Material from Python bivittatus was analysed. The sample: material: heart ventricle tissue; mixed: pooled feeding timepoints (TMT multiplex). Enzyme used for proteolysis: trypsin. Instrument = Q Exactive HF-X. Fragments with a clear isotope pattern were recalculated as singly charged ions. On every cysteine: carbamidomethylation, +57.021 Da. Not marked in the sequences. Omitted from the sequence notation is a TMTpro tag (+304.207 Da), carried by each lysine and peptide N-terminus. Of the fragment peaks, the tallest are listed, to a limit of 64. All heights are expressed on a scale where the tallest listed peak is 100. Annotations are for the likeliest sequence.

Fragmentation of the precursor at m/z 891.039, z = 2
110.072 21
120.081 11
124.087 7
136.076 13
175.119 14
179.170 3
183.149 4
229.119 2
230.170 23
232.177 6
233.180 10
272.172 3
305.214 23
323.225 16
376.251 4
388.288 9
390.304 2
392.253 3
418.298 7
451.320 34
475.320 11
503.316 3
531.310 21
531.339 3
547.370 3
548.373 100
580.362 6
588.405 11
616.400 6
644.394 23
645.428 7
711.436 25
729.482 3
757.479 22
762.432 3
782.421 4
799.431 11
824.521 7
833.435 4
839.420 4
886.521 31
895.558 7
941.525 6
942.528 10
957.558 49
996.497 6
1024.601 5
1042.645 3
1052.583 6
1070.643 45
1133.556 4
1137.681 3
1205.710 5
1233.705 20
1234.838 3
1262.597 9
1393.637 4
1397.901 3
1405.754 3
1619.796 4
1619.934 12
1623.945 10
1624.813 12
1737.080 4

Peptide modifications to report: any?
No, there is none to report.

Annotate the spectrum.
120.081 Imm-F; 305.214 cleaved tag; 451.320 y1; 503.316 a2; 531.310 b2; 548.373 y2; 616.400 a3; 644.394 b3; 729.482 a4; 757.479 b4; 1024.601 y6; 1137.681 y7; 1205.710 a8; 1233.705 b8

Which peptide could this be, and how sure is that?
EPLISFLEPK
Chance of being right: 0.98